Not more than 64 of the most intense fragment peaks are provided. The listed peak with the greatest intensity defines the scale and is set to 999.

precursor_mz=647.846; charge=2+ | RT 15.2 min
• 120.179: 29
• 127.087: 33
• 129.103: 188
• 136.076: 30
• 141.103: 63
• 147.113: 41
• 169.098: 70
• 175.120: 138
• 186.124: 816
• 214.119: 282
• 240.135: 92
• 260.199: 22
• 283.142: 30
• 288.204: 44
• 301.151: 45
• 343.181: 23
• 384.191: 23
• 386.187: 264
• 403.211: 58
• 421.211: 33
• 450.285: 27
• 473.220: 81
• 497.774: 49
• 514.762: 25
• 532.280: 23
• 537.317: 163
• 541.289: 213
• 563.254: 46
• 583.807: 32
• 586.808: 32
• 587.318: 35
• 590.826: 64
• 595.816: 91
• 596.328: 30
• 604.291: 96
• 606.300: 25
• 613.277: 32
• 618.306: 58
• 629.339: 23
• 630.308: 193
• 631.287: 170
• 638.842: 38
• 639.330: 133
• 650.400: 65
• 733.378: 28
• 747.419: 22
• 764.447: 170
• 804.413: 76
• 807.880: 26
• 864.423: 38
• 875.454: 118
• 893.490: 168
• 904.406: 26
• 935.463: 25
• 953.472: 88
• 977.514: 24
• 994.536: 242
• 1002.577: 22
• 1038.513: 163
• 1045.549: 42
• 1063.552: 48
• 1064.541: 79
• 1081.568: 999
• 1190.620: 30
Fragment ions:
mz,ion
147.113,y1
450.285,y3
537.317,y4
650.400,y5
764.447,y6
893.490,y7
994.536,y8
497.774,y8++
1081.568,y9
541.289,y9++
590.826,y10++
214.119,b2
301.151,b3
129.103,y1-H2O
747.419,y6-NH3
977.514,y8-NH3
1063.552,y9-H2O
1064.541,y9-NH3
532.280,y9-H2O++
283.142,b3-H2O
384.191,b4-H2O
186.124,a2
638.842,p-H2O++
639.330,p-NH3++
Peptide call: NVSTENISFRK
Confidence: 0.99
Alternative assignments: n/a
Mods: none
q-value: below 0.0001
From protein: Uracil phosphoribosyltransferase (upp, Q6LZE9)
Organism: Methanococcus maripaludis
Neutral mass: 1293.677 Da

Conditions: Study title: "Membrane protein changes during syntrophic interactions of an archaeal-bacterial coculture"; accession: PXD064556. Species listed for the study: Nitratidesulfovibrio vulgaris str. Hildenborough and Methanococcus maripaludis S2. Sample conditions: material: whole cells; medium: CCMA medium, anaerobic, 37 °C; time: stationary phase. The proteins had been digested by trypsin. Spectra were acquired by HCD fragmentation; the instrument was Orbitrap Exploris 480.